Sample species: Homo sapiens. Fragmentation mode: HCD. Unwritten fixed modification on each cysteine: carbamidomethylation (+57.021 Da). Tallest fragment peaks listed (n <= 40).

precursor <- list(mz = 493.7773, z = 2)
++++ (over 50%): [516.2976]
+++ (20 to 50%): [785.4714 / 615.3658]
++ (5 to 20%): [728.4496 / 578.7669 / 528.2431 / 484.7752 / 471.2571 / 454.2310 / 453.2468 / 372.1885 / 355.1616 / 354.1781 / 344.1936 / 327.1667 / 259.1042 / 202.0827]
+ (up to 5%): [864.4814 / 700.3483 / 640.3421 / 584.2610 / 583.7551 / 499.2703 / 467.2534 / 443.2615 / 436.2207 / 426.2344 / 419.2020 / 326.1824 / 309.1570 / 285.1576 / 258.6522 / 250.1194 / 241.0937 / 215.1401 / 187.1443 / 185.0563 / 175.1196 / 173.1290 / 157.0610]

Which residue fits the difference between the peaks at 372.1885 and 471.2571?
That is a gap of 99.0686, so it matches valine (V) (residue mass 99.0684).

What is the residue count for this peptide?
Length: 9 residues.

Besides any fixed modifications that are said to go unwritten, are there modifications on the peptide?
None to report.

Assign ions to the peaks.
- 175.1196: y1
- 516.2976: y4
- 258.6522: y4^2+
- 615.3658: y5
- 728.4496: y6
- 785.4714: y7
- 202.0827: b2
- 259.1042: b3
- 372.1885: b4
- 471.2571: b5
- 499.2703: y4-NH3
- 185.0563: b2-NH3
- 241.0937: b3-H2O
- 354.1781: b4-H2O
- 355.1616: b4-NH3
- 453.2468: b5-H2O
- 454.2310: b5-NH3
- 344.1936: a4
- 443.2615: a5
- 484.7752: p-H2O^2+
- 285.1576: internal-NGL

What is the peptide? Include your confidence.
SNGLVPMLR
Match confidence: 0.99
Could also be: none

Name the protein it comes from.
Ribonucleoside-diphosphate reductase large subunit (RRM1, P23921), residues 269 to 277.

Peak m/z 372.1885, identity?
m/z 372.1885 is identified as b4, representing the first 4 residues (SNGL), charge 1+.